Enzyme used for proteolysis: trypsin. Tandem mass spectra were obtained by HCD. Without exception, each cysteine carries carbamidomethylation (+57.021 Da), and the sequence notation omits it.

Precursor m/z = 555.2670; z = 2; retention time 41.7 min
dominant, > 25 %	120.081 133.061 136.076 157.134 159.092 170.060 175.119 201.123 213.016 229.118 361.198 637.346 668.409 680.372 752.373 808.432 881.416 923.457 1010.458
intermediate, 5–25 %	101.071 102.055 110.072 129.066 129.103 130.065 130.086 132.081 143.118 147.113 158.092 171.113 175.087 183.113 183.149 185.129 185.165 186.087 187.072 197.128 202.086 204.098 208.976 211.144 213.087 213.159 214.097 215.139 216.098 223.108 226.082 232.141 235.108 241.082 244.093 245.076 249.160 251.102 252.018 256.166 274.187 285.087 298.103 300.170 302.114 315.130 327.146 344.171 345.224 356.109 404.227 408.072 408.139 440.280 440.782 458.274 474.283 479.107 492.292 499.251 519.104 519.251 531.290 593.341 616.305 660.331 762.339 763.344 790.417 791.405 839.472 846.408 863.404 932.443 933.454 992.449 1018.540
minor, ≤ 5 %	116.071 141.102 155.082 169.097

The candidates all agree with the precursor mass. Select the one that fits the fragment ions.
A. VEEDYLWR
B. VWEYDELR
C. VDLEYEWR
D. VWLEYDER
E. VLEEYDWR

It is A, VEEDYLWR. Matched b and y ion counts: 8 for A, 2 for B, 3 for C, 2 for D and 4 for E.

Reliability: 99%
Assignments: 175.119 y1, 361.198 y2, 474.283 y3, 637.346 y4, 752.373 y5, 881.416 y6, 1010.458 y7, 229.118 b2, 158.092 y1-NH3, 344.171 y2-NH3, 863.404 y6-H2O, 992.449 y7-H2O, 201.123 a2, 408.139 int EDY, 102.055 E immonium, 136.076 Y immonium, 159.092 W immonium